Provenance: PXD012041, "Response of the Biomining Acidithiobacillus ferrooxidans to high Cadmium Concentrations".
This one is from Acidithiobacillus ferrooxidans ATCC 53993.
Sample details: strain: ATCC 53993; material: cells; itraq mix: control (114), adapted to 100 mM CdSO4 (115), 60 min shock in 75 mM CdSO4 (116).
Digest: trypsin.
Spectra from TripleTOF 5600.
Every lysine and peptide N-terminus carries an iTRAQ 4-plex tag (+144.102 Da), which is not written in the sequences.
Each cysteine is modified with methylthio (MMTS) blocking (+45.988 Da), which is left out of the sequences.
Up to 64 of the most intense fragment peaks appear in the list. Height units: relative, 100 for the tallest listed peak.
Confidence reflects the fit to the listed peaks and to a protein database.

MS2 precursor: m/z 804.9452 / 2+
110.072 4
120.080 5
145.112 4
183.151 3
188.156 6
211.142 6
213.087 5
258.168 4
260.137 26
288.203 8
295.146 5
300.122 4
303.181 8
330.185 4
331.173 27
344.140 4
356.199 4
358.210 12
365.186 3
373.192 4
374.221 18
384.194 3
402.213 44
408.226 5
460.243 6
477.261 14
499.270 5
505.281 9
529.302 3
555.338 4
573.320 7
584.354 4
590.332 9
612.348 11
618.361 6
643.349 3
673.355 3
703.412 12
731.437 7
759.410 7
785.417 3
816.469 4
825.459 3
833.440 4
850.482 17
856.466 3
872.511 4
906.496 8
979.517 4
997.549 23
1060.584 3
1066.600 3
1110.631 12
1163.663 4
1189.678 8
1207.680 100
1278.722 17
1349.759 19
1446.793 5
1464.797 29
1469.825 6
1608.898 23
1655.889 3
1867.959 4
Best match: DAAPLFFILSNTR 99%
Formula: C72[13C]3H117N18[15N]O20 | Monoisotopic mass: 1607.8793 Da | Share of listed intensity explained: 67% | Bond coverage: 8 of 12 | Organism: Acidithiobacillus ferrooxidans | Order not shown by the fragments: L9-R13
Matched peaks: imm F 120.080; b1 260.137; internal FF 295.146; a2 303.181; b2 331.173; a3 374.221; b3 402.213; internal LFF 408.226; b4 499.270; internal PLFF 505.281; a5 584.354; y5 590.332; b5 612.348; y6 703.412; b6 759.410; y7 850.482; b7 906.496; y8 997.549; y9 1110.631; y10-H2O 1189.678; y10 1207.680; y11 1278.722; y12 1349.759; p 1608.898